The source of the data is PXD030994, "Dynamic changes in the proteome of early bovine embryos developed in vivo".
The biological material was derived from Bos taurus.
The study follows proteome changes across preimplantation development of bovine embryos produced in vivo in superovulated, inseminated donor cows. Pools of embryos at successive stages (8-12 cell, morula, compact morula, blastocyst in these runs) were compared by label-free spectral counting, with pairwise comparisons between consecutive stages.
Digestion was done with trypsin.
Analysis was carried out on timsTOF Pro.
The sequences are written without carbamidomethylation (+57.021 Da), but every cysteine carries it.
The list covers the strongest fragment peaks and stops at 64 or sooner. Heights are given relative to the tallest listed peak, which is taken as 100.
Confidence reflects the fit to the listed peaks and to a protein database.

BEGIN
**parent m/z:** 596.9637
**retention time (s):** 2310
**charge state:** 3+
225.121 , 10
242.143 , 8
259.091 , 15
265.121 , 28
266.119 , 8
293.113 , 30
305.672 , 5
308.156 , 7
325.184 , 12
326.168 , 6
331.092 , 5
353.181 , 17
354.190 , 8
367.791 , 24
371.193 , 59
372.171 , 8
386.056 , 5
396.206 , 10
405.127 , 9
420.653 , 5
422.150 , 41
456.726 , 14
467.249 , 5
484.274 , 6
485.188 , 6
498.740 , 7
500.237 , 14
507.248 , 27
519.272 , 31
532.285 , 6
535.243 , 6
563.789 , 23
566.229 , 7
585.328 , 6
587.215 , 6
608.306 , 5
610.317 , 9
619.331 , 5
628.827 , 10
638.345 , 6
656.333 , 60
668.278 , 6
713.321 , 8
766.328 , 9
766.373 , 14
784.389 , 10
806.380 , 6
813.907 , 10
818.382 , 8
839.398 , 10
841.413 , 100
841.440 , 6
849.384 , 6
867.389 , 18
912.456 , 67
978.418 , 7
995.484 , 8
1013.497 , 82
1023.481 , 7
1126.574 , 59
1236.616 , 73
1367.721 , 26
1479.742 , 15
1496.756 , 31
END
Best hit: YEELQITAGQHGDSLK
ID confidence: 0.99
Also possible: n/a
Mass error: +0.2 ppm
Bond coverage: 10 of 15
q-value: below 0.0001
Taxon: Bos taurus
Order taken from the database: Y1-E2, G12-K16
Peak assignments:
internal EE: 259.09
a2: 265.12
b2: 293.11
internal EEL: 372.17
b3: 422.15
y9(2+): 456.73
internal ELQI: 484.27
y10-NH3(2+): 498.74
y10(2+): 507.25
y5: 519.27
b4: 535.24
y11(2+): 563.79
y6: 656.33
b13-NH3(2+): 713.32
y7-H2O: 766.37
y7: 784.39
y8: 841.41
y9: 912.46
y10-H2O: 995.48
y10: 1013.50
y11: 1126.57
y12-H2O: 1236.62
y13: 1367.72
y14-NH3: 1479.74
y14: 1496.76